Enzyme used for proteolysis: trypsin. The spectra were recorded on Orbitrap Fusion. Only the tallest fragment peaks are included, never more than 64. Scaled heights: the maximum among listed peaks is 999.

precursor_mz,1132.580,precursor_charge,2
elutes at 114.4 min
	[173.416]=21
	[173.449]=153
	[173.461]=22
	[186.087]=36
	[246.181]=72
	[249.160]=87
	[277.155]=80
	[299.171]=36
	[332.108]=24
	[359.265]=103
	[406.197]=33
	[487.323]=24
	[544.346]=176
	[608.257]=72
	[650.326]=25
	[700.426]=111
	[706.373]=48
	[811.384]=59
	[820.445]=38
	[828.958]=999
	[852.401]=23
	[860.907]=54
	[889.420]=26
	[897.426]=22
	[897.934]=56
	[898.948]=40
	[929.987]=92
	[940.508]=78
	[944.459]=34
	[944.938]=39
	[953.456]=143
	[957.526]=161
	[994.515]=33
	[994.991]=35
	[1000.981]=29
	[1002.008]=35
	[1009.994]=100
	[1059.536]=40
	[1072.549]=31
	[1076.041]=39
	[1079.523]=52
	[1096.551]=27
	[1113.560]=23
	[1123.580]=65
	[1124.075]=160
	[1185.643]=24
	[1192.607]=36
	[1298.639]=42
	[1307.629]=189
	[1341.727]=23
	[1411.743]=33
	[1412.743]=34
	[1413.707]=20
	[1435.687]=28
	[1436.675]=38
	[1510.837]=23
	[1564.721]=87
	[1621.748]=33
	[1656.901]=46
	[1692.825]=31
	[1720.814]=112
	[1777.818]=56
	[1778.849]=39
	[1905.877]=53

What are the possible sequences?
1. IYESDPFARLDQEGVGQLVK (very strong)

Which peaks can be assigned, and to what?
186.087: internal GQ | 246.181: y(2) | 249.160: a(2) | 277.155: b(2) | 299.171: internal GQL | 332.108: internal ESD | 359.265: y(3) | 406.197: b(3) | 487.323: y(4) | 544.346: y(5) | 608.257: b(5) | 700.426: y(7) | 811.384: b(14)²⁺ | 820.445: y(15)-NH3²⁺ | 828.958: y(15)²⁺ | 852.401: b(15)-NH3²⁺ | 860.907: b(15)²⁺ | 889.420: b(16)²⁺ | 929.987: y(17)²⁺ | 940.508: y(9)-NH3 | 944.459: b(17)-H2O²⁺ | 944.938: b(17)-NH3²⁺ | 953.456: b(17)²⁺ | 957.526: y(9) | 994.515: y(18)²⁺ | 1000.981: b(18)-H2O²⁺ | 1009.994: b(18)²⁺ | 1059.536: b(19)²⁺ | 1072.549: y(10) | 1076.041: y(19)²⁺ | 1079.523: b(9) | 1123.580: precursor-H2O²⁺ | 1124.075: precursor-NH3²⁺ | 1185.643: y(11) | 1192.607: b(10) | 1307.629: b(11) | 1341.727: y(12) | 1435.687: b(12) | 1564.721: b(13) | 1621.748: b(14) | 1656.901: y(15) | 1692.825: a(15) | 1720.814: b(15) | 1777.818: b(16) | 1905.877: b(17)

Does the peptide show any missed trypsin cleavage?
Missed sites: 1, after R9.

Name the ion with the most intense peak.
mz=828.958; ion=y(15)²⁺; description=the last 15 residues (PFARLDQEGVGQLVK), charge 2+

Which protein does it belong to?
Pyruvate, phosphate dikinase (ppdK, C0CX47, [Clostridium] asparagiforme), residues 796 to 815 (not unique: other genes encoding it, 1).

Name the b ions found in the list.
b2, b3, b5, b9, b10, b11, b12, b13, b14, b15, b16, b17, b18 and b19.